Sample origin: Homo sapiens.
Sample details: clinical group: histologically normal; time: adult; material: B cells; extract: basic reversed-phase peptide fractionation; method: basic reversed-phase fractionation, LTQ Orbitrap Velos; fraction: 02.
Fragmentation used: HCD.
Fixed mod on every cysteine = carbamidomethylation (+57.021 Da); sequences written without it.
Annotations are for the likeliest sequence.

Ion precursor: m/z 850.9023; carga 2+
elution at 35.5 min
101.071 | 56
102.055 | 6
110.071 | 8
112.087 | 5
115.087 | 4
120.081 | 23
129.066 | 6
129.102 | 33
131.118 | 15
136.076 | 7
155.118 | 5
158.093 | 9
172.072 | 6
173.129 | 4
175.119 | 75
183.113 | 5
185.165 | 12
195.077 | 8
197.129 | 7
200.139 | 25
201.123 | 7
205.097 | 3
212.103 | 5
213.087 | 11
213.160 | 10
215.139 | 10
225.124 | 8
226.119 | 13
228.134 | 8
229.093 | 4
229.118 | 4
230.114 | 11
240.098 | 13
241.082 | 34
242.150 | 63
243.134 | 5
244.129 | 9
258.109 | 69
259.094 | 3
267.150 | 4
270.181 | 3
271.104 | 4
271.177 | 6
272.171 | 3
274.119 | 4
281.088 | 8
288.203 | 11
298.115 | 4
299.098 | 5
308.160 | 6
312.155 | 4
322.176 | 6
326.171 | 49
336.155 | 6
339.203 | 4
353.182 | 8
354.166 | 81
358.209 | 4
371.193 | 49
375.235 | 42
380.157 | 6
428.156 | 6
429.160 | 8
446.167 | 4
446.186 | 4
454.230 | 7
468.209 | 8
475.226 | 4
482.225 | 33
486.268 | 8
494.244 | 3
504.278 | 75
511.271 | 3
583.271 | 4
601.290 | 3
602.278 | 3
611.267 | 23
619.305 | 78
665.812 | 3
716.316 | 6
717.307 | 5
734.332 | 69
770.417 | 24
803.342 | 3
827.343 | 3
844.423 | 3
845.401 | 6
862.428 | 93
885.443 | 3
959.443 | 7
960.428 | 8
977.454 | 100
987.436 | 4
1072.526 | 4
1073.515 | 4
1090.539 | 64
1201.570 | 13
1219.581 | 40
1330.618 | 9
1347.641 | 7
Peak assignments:
y8: 977.45
y7: 862.43
b3: 354.17
y5: 619.31
y1: 175.12
y4: 504.28
y6: 734.33
int(QE): 258.11
y9: 1090.54
int(IQ): 242.15
immonium Q: 101.07
a3: 326.17
int(EIQ): 371.19
y3: 375.24
y10: 1219.58
b2: 241.08
b4: 482.23
b5: 611.27
y10-H2O: 1201.57
int(QE-H2O): 240.10
int(QE-CO): 230.11
y2: 288.20
a2: 213.09
int(EI-CO): 215.14
int(DK): 244.13
y1-NH3: 158.09
y11-NH3: 1330.62
int(EIQ-H2O): 353.18
int(EI-H2O): 225.12
y4-H2O: 486.27
y8-NH3: 960.43
y11: 1347.64
int(SL): 201.12
y8-H2O: 959.44
a4: 454.23
y2-NH3: 271.18
immonium E: 102.06
y7-NH3: 845.40
b3-H2O: 336.16
y6-H2O: 716.32
int(EI): 243.13
int(SL-H2O): 183.11
immonium R-NH3: 112.09
y6-NH3: 717.31
int(LD): 229.12
y3-NH3: 358.21
y9-NH3: 1073.52
a5: 583.27
y9-H2O: 1072.53
int(SL-CO): 173.13
y7-H2O: 844.42
y5-NH3: 602.28
y5-H2O: 601.29
y11-NH3++: 665.81
Candidate peptides:
* (pyro)-QEIQELDKDDESLR - 99%
Mods: cyclisation to pyroglutamate on the N-terminus; Chemical formula: C70H113N19O30; Theoretical neutral mass: 1699.7901 Da; Precursor error: -0.0 ppm; From protein: Rho GDP-dissociation inhibitor 1 (ARHGDIA, P52565); Residues: 36-49; Species: Homo sapiens; Stretches of unproven order: Q1-E2